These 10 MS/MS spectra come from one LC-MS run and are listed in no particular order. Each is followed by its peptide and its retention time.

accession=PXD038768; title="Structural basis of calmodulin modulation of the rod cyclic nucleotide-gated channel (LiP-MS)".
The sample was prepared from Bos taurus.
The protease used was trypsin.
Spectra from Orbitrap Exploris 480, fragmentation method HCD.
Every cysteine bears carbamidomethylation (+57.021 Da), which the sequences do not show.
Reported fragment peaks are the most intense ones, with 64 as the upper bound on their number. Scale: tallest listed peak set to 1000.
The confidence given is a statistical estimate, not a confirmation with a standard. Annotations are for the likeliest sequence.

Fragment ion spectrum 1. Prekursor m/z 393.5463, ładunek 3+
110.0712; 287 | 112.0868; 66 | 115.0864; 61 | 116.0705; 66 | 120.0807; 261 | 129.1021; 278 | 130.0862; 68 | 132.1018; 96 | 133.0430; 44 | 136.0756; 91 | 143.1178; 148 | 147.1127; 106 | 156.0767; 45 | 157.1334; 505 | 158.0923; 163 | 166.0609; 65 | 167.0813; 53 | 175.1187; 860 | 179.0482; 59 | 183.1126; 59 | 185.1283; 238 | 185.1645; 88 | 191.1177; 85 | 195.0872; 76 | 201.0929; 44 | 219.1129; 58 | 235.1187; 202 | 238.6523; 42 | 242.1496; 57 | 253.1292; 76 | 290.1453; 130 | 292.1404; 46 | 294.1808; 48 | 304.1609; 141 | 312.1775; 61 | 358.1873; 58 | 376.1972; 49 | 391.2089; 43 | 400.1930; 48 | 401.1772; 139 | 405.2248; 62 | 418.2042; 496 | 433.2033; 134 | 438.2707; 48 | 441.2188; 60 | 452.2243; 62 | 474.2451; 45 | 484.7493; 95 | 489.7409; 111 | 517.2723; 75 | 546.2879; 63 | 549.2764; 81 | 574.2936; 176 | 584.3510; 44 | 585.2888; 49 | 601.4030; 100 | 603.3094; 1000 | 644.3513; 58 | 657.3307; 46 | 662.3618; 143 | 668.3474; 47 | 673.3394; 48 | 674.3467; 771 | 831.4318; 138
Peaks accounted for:
mz,ion
175.1187,y1
290.1453,y2
418.2042,y3
517.2723,y4
574.2936,y5
831.4318,y8
484.7493,y9^2
405.2248,b4
662.3618,b7
158.0923,y1-NH3
400.1930,y3-H2O
401.1772,y3-NH3
201.0929,y3-NH3^2
657.3307,y6-H2O
644.3513,b7-H2O
292.1404,internal PHG
391.2089,internal PHGV
549.2764,internal PHGVTG
110.0712,imm. H
112.0868,imm. R-NH3
Plausible peptides:
1. IPHGVTGVQDR (99%)
tR = 33.3 min

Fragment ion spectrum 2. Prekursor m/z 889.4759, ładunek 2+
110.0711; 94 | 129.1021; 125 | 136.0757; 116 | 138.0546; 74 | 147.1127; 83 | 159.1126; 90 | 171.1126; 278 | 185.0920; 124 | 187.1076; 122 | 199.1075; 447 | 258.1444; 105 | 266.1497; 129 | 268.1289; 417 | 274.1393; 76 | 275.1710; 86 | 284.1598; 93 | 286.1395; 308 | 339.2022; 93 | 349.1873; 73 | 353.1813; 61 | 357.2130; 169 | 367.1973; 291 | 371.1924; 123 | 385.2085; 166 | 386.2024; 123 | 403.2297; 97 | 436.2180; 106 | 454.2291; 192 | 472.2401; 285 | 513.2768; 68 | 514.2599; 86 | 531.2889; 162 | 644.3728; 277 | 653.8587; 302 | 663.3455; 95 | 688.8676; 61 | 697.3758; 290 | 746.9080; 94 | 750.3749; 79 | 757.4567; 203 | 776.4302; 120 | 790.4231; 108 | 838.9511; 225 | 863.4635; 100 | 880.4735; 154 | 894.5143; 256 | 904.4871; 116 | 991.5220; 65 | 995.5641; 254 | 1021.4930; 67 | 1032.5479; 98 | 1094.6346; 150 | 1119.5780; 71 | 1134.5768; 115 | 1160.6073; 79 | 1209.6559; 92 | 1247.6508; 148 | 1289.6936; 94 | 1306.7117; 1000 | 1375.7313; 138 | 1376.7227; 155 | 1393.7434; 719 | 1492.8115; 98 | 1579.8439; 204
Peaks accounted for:
mz,ion
147.1127,y1
275.1710,y2
403.2297,y3
531.2889,y4
644.3728,y5
757.4567,y6
894.5143,y7
995.5641,y8
1094.6346,y9
1209.6559,y10
1306.7117,y11
653.8587,y11^2
1393.7434,y12
697.3758,y12^2
1492.8115,y13
746.9080,y13^2
1579.8439,y14
790.4231,y14^2
838.9511,y15^2
199.1075,b2
286.1395,b3
385.2085,b4
472.2401,b5
1021.4930,b10
1134.5768,b11
1247.6508,b12
1375.7313,b13
129.1021,y1-H2O
386.2024,y3-NH3
513.2768,y4-H2O
514.2599,y4-NH3
1289.6936,y11-NH3
1376.7227,y12-NH3
688.8676,y12-NH3^2
268.1289,b3-H2O
367.1973,b4-H2O
454.2291,b5-H2O
171.1126,a2
258.1444,a3
357.2130,a4
880.4735,precursor-H2O^2
159.1126,internal SV-CO
185.0920,internal PS
187.1076,internal SV
266.1497,internal PSV-H2O
274.1393,internal SVS
284.1598,internal PSV
371.1924,internal PSVS
663.3455,internal PDVTHL
110.0711,imm. H
Plausible peptides:
1. TPSVSPDVTHLLQQQK (99%)
tR = 81.5 min

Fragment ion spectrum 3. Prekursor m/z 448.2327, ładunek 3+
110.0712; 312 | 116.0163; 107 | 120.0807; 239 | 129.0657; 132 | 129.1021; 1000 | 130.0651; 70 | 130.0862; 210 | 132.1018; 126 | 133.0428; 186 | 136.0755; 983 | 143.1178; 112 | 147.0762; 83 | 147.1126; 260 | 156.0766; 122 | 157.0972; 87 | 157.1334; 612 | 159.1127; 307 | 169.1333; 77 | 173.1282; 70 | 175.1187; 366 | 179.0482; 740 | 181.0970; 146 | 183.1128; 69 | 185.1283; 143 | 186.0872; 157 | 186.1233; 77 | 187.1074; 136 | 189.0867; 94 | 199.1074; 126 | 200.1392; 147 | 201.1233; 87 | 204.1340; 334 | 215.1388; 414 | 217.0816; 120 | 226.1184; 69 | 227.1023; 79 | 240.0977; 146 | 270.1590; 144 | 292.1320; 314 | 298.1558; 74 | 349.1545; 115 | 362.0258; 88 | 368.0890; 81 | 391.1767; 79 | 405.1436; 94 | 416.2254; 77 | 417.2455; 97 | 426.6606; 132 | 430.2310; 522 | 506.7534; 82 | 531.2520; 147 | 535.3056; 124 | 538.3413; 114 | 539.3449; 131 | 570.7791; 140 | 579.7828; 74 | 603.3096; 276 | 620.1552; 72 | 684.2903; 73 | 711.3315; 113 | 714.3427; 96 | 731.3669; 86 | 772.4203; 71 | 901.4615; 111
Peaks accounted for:
mz,ion
147.1126,y1
204.1340,y2
430.2310,y4
772.4203,y7
901.4615,y8
579.7828,y10^2
185.1283,b2
129.1021,y1-H2O
130.0862,y1-NH3
186.1233,y2-H2O
187.1074,y2-NH3
506.7534,y9-NH3^2
570.7791,y10-H2O^2
157.1334,a2
Plausible peptides:
1. ALEQEDKVPEGK (99%)
tR = 29.3 min

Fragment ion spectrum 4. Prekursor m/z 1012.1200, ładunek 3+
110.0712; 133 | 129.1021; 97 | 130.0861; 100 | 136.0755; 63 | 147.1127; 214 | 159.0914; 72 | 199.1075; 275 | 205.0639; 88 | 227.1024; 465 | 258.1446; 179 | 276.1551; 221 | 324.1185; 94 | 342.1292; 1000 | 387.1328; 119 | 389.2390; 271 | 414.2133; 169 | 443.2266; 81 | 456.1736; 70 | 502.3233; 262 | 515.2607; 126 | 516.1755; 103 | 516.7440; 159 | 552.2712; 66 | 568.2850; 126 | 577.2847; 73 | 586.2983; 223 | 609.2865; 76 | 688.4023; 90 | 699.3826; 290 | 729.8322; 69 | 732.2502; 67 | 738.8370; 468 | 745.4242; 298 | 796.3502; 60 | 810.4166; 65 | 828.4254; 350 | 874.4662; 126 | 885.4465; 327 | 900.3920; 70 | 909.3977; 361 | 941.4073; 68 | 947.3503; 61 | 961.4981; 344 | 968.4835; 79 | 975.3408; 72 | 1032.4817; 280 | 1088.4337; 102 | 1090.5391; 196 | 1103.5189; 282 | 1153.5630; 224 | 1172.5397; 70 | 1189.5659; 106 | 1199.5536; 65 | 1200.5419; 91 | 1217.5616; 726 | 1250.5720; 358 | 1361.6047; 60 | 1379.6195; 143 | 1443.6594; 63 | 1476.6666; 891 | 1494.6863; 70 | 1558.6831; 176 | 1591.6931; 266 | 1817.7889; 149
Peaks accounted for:
mz,ion
147.1127,y1
276.1551,y2
389.2390,y3
502.3233,y4
688.4023,y5
745.4242,y6
874.4662,y7
961.4981,y8
1090.5391,y9
1250.5720,y10
1379.6195,y11
1476.6666,y12
738.8370,y12^2
1591.6931,y13
796.3502,y13^2
1817.7889,y15
909.3977,y15^2
414.2133,b3
515.2607,b4
586.2983,b5
699.3826,b6
828.4254,b7
885.4465,b8
443.2266,b8^2
1032.4817,b9
516.7440,b9^2
1103.5189,b10
1217.5616,b11
609.2865,b11^2
1443.6594,b13
1558.6831,b14
129.1021,y1-H2O
130.0861,y1-NH3
258.1446,y2-H2O
1361.6047,y11-H2O
729.8322,y12-H2O^2
900.3920,y15-H2O^2
568.2850,b5-H2O
810.4166,b7-H2O
968.4835,b9-CH4SO
1153.5630,b11-CH4SO
1199.5536,b11-H2O
1200.5419,b11-NH3
1494.6863,b14-CH4SO
1189.5659,a11
199.1075,internal PE-CO
205.0639,internal GM(ox)
227.1024,internal PE
324.1185,internal PED-H2O
342.1292,internal PED
387.1328,internal PEC
456.1736,internal NPED
516.1755,internal PECE
732.2502,internal PECESE
110.0712,imm. H
136.0755,imm. Y
159.0914,imm. W
Plausible peptides:
1. YLHTALEGM(ox)ANPEDPECESEGWLLEK (99%)
tR = 95.1 min

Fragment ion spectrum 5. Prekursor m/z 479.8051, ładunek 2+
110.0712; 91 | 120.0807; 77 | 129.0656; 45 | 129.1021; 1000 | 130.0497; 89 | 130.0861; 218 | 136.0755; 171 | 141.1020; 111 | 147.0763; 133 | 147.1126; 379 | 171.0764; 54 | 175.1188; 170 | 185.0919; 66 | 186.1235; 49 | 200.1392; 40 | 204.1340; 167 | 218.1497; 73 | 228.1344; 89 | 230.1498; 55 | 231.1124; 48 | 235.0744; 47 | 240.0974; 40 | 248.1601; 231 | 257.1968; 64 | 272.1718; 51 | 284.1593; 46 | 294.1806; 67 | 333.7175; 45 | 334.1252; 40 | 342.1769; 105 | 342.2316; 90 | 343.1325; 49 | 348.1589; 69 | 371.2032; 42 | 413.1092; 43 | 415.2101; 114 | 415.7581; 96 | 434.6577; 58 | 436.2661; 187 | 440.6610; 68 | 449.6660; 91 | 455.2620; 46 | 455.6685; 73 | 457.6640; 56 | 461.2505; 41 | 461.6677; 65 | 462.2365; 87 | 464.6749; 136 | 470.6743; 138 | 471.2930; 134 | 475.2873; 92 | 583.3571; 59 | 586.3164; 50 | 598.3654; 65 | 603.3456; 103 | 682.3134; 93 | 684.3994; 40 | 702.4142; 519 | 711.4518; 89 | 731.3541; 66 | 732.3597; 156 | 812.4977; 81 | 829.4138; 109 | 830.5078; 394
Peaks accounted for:
mz,ion
147.1126,y1
248.1601,y2
475.2873,y4
603.3456,y5
702.4142,y6
830.5078,y7
415.7581,y7^2
257.1968,b2
598.3654,b5
711.4518,b6
812.4977,b7
129.1021,y1-H2O
130.0861,y1-NH3
230.1498,y2-H2O
586.3164,y5-NH3
684.3994,y6-H2O
471.2930,precursor-NH3^2
342.1769,internal VQN
455.2620,internal VQNI
Plausible peptides:
1. KKVQNITK (99%)
tR = 6.6 min

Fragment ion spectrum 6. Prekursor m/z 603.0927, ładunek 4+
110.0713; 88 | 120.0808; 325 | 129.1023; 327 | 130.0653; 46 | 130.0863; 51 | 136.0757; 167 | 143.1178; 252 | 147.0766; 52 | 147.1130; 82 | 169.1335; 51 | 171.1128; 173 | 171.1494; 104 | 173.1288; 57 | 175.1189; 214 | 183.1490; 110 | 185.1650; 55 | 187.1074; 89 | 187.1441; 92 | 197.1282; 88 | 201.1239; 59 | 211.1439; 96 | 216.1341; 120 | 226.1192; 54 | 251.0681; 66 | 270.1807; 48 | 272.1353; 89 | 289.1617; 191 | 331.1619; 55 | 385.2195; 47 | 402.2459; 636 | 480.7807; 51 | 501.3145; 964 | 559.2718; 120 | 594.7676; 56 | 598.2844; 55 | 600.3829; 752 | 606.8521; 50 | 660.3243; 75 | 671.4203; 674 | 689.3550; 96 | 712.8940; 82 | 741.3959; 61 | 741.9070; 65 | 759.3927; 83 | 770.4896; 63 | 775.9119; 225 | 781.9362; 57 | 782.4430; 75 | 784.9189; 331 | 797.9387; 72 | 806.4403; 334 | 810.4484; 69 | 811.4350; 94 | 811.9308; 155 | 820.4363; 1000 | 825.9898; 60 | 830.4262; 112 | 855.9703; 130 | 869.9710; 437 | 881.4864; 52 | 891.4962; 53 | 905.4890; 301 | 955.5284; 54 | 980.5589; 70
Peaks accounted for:
mz,ion
175.1189,y1
289.1617,y2
402.2459,y3
501.3145,y4
600.3829,y5
671.4203,y6
770.4896,y7
825.9898,y16^2
216.1341,b2
331.1619,b3
559.2718,b5
660.3243,b6
759.3927,b7
830.4262,b8
606.8521,b11^2
712.8940,b13^2
741.3959,b14^2
784.9189,b15^2
820.4363,b16^2
869.9710,b17^2
905.4890,b18^2
272.1353,y2-NH3
385.2195,y3-NH3
775.9119,b15-H2O^2
811.4350,b16-H2O^2
811.9308,b16-NH3^2
143.1178,internal VA-CO
171.1128,internal VA
173.1288,internal TV-CO
201.1239,internal TV
270.1807,internal VAV
Plausible peptides:
1. KSDLDTVALLRPDGSAVAVVLNR (99%)
tR = 110.0 min

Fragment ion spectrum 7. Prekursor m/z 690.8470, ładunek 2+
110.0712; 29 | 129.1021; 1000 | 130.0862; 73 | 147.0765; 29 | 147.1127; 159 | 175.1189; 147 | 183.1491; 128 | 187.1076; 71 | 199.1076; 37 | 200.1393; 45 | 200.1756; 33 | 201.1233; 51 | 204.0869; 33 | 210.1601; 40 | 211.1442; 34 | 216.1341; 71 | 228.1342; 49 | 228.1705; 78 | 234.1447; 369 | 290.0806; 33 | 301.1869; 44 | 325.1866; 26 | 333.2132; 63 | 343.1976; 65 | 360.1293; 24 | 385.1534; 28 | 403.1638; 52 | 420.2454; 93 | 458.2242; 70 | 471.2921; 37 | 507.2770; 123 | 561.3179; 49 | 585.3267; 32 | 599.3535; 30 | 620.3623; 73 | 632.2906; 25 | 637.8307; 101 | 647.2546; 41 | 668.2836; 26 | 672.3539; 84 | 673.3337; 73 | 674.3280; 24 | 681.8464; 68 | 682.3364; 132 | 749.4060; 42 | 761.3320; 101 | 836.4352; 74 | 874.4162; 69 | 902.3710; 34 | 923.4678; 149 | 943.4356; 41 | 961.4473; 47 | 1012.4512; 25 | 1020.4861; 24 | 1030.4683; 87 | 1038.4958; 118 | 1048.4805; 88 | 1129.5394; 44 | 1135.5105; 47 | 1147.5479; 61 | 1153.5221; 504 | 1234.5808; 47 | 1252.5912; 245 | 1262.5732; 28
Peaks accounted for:
mz,ion
147.1127,y1
234.1447,y2
333.2132,y3
420.2454,y4
507.2770,y5
620.3623,y6
749.4060,y7
836.4352,y8
923.4678,y9
1038.4958,y10
1153.5221,y11
1252.5912,y12
228.1705,b2
343.1976,b3
458.2242,b4
632.2906,b6
761.3320,b7
874.4162,b8
961.4473,b9
1048.4805,b10
1147.5479,b11
1234.5808,b12
129.1021,y1-H2O
130.0862,y1-NH3
216.1341,y2-H2O
1020.4861,y10-H2O
1135.5105,y11-H2O
210.1601,b2-H2O
211.1442,b2-NH3
325.1866,b3-H2O
943.4356,b9-H2O
1030.4683,b10-H2O
1129.5394,b11-H2O
200.1756,a2
681.8464,precursor-H2O^2
682.3364,precursor-NH3^2
187.1076,internal SV
201.1233,internal LS
Plausible peptides:
1. KVDDSSELSSVSK (99%)
tR = 33.5 min

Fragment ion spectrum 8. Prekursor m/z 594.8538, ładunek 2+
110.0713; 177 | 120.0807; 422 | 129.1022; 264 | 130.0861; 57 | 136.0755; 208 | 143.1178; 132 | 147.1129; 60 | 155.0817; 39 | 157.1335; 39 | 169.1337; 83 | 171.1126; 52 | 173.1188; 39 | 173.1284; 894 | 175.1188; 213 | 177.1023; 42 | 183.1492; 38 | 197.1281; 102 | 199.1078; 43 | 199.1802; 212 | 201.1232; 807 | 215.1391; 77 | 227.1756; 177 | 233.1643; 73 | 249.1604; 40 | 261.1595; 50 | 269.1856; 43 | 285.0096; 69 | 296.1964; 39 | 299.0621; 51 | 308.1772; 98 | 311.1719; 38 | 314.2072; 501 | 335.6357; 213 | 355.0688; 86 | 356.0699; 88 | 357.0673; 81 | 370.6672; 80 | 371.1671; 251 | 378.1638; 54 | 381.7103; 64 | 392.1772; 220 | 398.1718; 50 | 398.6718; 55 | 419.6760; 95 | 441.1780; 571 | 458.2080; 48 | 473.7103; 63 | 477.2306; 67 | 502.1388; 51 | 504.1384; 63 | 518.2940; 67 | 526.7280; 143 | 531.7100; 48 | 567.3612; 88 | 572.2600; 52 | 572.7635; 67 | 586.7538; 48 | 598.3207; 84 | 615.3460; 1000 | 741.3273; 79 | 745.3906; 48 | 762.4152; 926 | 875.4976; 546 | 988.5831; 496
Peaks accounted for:
mz,ion
175.1188,y1
518.2940,y4
615.3460,y5
308.1772,y5^2
762.4152,y6
381.7103,y6^2
875.4976,y7
988.5831,y8
201.1232,b2
314.2072,b3
598.3207,y5-NH3
745.3906,y6-NH3
296.1964,b3-H2O
173.1284,a2
171.1126,internal PT-CO
197.1281,internal TI-H2O
199.1078,internal PT
199.1802,internal IL-CO
215.1391,internal TI
227.1756,internal IL
233.1643,internal LF-CO
261.1595,internal LF
120.0807,imm. F
Plausible peptides:
1. SILLFPTIER (99%)
tR = 113.4 min

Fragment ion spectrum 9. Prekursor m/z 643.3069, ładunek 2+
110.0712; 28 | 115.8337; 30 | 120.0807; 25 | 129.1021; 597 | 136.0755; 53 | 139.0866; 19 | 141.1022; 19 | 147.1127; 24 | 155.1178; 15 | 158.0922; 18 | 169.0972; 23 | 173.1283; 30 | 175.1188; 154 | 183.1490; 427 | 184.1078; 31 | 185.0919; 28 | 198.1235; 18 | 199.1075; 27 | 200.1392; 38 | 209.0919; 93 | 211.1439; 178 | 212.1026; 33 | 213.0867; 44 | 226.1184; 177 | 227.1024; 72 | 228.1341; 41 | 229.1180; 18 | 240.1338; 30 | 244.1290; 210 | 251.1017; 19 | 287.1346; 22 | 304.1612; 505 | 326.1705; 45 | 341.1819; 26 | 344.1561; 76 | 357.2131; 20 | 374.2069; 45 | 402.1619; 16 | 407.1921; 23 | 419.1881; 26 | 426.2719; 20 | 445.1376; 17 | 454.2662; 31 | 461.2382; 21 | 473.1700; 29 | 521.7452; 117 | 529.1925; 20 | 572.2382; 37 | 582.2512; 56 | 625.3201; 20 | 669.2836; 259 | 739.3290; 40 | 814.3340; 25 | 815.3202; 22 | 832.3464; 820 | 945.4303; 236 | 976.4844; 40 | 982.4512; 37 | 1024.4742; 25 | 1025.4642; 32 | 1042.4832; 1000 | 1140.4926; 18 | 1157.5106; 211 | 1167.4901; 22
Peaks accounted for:
mz,ion
175.1188,y1
304.1612,y2
419.1881,y3
582.2512,y4
669.2836,y5
832.3464,y6
945.4303,y7
1042.4832,y8
521.7452,y8^2
1157.5106,y9
244.1290,b2
341.1819,b3
454.2662,b4
982.4512,b8
158.0922,y1-NH3
287.1346,y2-NH3
402.1619,y3-NH3
814.3340,y6-H2O
815.3202,y6-NH3
1024.4742,y8-H2O
1025.4642,y8-NH3
1140.4926,y9-NH3
226.1184,b2-H2O
227.1024,b2-NH3
426.2719,a4
183.1490,internal PI-CO
185.0919,internal DP-CO
211.1439,internal PI
213.0867,internal DP
251.1017,internal YS
326.1705,internal DPI
374.2069,internal PIY
461.2382,internal PIYS
529.1925,internal YSYD
739.3290,internal PIYSYD
136.0755,imm. Y
Plausible peptides:
1. KDPIYSYDER (99%)
tR = 40.9 min

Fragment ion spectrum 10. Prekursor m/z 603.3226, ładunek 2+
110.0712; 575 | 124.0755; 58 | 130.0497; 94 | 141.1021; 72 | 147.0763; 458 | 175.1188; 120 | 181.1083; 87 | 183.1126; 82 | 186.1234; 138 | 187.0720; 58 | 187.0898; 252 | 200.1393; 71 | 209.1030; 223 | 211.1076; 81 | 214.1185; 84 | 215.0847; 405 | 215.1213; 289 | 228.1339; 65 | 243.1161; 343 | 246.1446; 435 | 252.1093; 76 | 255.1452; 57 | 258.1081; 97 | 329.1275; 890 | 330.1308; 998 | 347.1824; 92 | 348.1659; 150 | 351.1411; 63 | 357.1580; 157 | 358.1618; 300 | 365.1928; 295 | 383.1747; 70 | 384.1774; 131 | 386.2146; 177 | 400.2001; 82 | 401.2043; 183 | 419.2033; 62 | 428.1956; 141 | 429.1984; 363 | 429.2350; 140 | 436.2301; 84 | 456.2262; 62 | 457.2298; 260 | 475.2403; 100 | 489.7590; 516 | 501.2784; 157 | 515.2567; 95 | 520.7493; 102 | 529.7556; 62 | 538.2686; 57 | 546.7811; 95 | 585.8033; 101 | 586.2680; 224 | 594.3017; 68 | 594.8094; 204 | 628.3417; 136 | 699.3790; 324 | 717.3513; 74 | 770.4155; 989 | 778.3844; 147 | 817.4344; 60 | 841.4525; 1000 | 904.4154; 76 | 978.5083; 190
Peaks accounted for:
mz,ion
175.1188,y1
386.2146,y4
515.2567,y5
628.3417,y6
699.3790,y7
770.4155,y8
841.4525,y9
978.5083,y10
489.7590,y10^2
546.7811,y11^2
228.1339,b2
365.1928,b3
436.2301,b4
255.1452,y2-NH3
538.2686,y11-NH3^2
211.1076,b2-NH3
347.1824,b3-H2O
348.1659,b3-NH3
419.2033,b4-NH3
200.1393,a2
594.8094,precursor-NH3^2
214.1185,internal AAA
110.0712,imm. H
Plausible peptides:
1. LNHAAALEGGPR (99%)
tR = 31.4 min